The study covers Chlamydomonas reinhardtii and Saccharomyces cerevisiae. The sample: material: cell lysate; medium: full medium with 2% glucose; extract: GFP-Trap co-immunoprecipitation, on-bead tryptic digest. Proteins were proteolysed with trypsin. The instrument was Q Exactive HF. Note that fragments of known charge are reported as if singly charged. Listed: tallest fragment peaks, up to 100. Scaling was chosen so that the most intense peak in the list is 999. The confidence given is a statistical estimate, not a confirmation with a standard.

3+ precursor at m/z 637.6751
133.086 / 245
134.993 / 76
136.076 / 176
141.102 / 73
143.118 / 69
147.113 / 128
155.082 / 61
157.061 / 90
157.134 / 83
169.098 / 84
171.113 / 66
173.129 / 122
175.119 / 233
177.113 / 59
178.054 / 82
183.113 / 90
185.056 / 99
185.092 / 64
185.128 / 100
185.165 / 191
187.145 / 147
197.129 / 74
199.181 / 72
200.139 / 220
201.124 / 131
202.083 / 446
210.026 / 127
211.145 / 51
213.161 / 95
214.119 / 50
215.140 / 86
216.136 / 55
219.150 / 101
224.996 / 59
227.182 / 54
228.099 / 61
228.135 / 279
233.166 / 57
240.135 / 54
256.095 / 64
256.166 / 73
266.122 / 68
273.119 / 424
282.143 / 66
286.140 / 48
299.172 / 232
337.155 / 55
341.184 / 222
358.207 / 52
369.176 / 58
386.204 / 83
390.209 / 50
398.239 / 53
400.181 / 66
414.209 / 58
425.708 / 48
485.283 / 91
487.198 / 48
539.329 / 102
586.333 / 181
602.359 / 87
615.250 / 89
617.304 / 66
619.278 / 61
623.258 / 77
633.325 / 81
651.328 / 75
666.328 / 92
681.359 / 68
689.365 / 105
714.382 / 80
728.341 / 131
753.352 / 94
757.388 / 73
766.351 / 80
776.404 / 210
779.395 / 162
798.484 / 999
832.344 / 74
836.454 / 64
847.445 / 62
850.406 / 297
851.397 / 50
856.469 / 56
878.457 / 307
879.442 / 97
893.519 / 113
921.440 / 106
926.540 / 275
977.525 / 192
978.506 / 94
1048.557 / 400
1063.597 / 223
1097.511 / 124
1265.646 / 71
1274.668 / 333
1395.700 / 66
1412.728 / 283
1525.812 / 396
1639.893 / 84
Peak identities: 175.119 = y1+, 602.359 = y5+, 798.484 = y7+, 926.540 = y8+, 1063.597 = y9+, 1265.646 = y11+, 633.325 = y11++, 1412.728 = y12+, 1525.812 = y13+, 202.083 = b2+, 273.119 = b3+, 386.204 = b4+, 358.207 = y3-NH3+, 1395.700 = y12-NH3+, 185.056 = b2-NH3+, 256.095 = b3-NH3+, 369.176 = b4-NH3+, 299.172 = int NAL
Top candidate: SNALLFSDHQPVNLTVR
Est. probability: 0.99
Formula: C84H135N25O26; Share of listed intensity explained: 32%; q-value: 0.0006; Protein: Phosphatidylinositol 4,5-bisphosphate 5-phosphatase INP54 (INP54, Q08227); Protein positions: 305-321; Taxon: Saccharomyces cerevisiae; Precursor neutral mass: 1910.003 Da; Stretches of unproven order: S1-N2, S7-D8, P11-V12, N13-V16